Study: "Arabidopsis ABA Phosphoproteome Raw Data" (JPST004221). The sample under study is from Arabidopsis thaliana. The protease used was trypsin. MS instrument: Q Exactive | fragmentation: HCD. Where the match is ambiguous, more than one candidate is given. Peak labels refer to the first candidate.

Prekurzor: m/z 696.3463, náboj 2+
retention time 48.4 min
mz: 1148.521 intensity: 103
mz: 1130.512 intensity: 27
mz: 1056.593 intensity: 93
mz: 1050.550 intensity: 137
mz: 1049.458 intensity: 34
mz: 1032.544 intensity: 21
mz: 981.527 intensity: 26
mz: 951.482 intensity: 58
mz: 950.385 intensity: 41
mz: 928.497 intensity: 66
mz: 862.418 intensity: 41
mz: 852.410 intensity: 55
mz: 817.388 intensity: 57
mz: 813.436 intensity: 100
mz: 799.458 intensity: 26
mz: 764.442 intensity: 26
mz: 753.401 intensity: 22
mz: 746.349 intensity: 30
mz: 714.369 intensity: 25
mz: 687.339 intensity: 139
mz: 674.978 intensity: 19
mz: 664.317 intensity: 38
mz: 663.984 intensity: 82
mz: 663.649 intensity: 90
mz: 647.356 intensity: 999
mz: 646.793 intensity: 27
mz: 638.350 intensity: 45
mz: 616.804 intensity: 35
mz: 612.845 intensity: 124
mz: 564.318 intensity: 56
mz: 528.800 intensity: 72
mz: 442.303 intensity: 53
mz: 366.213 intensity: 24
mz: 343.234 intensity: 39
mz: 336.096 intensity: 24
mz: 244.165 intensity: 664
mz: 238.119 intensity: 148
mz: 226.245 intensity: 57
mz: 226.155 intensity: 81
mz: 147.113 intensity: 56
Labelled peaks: y1 +K 147.113, y2 +P 244.165, y3 +V 343.234, y4 +V 442.303, y7 +EID 799.458, y8 +E 928.497, y9 +K 1056.593, y9(2+) 528.800, y10(2+) +A 564.318, y11(2+) +P 612.845, b3 +S[+79.9663]PA 336.096, b8 950.385, b9 +V 1049.458, b10 +V 1148.521, y2-H2O 226.155, b3-H3PO4 238.119, b4-H3PO4 366.213, b8-H3PO4 852.410, b9-H3PO4 951.482, b10-H3PO4 1050.550, b10-H2O 1130.512, precursor-H3PO4(2+) 647.356, precursor-H2O(2+) 687.339
Match: S[+79.9663]PAKEEIDVVPK
Confidence: confident
Chemical formula: C58H99N14O23P | Monoisotopic mass: 1390.6745 Da | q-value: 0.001 | Termini: one end was not made by the enzyme | Order taken from the database: E6-D8